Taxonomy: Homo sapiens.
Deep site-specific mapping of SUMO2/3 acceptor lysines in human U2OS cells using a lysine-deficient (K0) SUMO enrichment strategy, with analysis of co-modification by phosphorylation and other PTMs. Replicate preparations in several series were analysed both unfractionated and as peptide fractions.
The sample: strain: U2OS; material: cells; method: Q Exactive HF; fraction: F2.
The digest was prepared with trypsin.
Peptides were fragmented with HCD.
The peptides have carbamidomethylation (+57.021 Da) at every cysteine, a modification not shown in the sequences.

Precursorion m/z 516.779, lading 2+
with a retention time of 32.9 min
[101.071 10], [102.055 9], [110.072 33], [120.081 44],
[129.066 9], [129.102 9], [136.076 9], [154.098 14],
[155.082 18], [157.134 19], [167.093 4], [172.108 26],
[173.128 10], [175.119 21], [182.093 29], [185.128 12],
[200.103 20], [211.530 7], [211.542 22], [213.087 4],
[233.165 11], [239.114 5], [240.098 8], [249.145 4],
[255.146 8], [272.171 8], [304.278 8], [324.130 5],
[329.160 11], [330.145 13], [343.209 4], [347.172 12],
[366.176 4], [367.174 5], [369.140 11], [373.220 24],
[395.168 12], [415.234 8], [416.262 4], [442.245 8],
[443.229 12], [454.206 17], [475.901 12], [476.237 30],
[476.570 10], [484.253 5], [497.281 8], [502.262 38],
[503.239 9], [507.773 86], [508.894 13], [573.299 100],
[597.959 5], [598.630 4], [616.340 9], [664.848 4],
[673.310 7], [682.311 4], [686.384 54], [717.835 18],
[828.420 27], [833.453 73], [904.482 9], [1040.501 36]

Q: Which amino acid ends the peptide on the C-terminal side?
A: Residue: arginine (R).

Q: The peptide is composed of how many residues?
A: Residues: 9.

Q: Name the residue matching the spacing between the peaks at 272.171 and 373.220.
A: Gap 101.049: threonine (T), residue mass 101.048.

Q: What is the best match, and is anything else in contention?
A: QAFLAETPR - confident

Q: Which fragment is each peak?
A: 175.119 (y1); 272.171 (y2); 373.220 (y3); 502.262 (y4); 573.299 (y5); 686.384 (y6); 833.453 (y7); 904.482 (y8); 200.103 (b2); 347.172 (b3); 255.146 (y2-NH3); 484.253 (y4-H2O); 182.093 (b2-H2O); 329.160 (b3-H2O); 330.145 (b3-NH3); 442.245 (b4-H2O); 443.229 (b4-NH3); 101.071 (a1); 172.108 (a2); 507.773 (p-H2O^2); 157.134 (internal LA-CO); 185.128 (internal LA); 102.055 (imm E); 120.081 (imm F)

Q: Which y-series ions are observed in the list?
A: y1, y2, y3, y4, y5, y6, y7 and y8.

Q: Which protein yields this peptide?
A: SNRPN upstream reading frame protein (SNURF, Q9Y675), residues 61 to 69.

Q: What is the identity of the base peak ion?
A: m/z 573.299, ion y5, the last 5 residues (AETPR), charge 1+.

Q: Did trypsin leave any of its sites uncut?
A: Missed cleavages: none.